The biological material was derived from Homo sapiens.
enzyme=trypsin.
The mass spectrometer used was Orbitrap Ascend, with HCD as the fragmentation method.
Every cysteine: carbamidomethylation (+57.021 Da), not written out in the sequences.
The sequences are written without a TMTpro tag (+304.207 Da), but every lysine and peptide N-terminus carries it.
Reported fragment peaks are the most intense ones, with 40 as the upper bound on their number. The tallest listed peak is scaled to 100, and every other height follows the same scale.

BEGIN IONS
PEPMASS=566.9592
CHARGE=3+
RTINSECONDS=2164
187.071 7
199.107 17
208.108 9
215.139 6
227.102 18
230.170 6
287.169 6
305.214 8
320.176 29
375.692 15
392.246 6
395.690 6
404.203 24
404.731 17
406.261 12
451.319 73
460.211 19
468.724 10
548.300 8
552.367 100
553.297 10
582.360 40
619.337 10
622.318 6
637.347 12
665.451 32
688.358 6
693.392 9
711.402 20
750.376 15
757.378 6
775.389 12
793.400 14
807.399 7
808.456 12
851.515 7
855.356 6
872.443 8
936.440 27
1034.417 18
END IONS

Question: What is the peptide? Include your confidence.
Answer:
- TM[Oxidation]S[Phospho]QGEITK (prob. 99%)

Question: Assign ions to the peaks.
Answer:
451.319 → y1 +K
552.367 → y2 +T
665.451 → y3 +I
851.515 → y5 +GE
406.261 → b1 +T
553.297 → b2 +M[Oxidation]
1034.417 → b6
622.318 → b3-H3PO4
750.376 → b4-H3PO4
807.399 → b5-H3PO4
936.440 → b6-H3PO4
187.071 → internal-GE
215.139 → internal-IT
305.214 → tag ion

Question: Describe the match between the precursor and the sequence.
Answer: The theoretical value, m/z 566.9592, yields a relative error of +0.1 ppm.

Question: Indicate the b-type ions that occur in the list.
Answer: b1, b2 and b6.

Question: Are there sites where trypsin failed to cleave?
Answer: The peptide contains none.